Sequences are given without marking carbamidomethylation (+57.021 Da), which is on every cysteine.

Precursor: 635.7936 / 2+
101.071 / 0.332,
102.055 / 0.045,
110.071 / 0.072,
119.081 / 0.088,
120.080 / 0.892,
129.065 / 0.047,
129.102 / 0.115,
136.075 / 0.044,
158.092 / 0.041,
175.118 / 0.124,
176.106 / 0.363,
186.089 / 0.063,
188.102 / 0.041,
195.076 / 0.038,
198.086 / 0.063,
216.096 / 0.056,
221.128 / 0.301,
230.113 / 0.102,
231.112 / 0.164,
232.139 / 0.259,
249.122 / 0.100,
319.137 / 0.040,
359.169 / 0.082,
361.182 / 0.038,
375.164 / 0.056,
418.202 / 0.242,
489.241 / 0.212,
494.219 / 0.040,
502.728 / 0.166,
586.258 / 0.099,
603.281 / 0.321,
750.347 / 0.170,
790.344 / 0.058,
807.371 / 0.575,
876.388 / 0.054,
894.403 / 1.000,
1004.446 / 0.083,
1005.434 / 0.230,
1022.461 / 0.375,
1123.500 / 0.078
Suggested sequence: FTQSGFNAGEGR
Confidence: 99%
Alternatives: none close
PTMs: none; Calculated mass: 1269.5738 Da; Share of listed intensity explained: 88%; Bond coverage: 11 of 11; From protein: Uncharacterized protein (MEDL_47722, A0A8S3TN38)
Annotation: 101.071: immonium Q; 102.055: immonium E; 120.080: immonium F; 129.065: internal AG; 158.092: y(1)-NH3; 175.118: y(1); 188.102: internal QS-CO; 198.086: internal QS-H2O; 216.096: internal QS; 221.128: a(2); 230.113: internal TQ; 231.112: b(2)-H2O; 232.139: y(2); 249.122: b(2); 319.137: internal GFN; 359.169: b(3)-H2O; 361.182: y(3); 418.202: y(4); 489.241: y(5); 502.728: y(10)-H2O^2; 586.258: y(6)-NH3; 603.281: y(6); 750.347: y(7); 790.344: y(8)-NH3; 807.371: y(8); 876.388: y(9)-H2O; 894.403: y(9); 1004.446: y(10)-H2O; 1005.434: y(10)-NH3; 1022.461: y(10); 1123.500: y(11)

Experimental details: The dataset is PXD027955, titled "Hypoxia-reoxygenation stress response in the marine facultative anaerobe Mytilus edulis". The material is from Mytilus edulis. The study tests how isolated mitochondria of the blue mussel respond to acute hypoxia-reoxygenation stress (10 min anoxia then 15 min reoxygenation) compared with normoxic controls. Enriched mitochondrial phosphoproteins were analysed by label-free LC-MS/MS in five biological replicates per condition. Experimental condition: material: digestive gland mitochondria; extract: phosphoprotein enrichment; treatment: normoxic control. Enzyme used for proteolysis: trypsin. Mass spectrometer used: Q Exactive.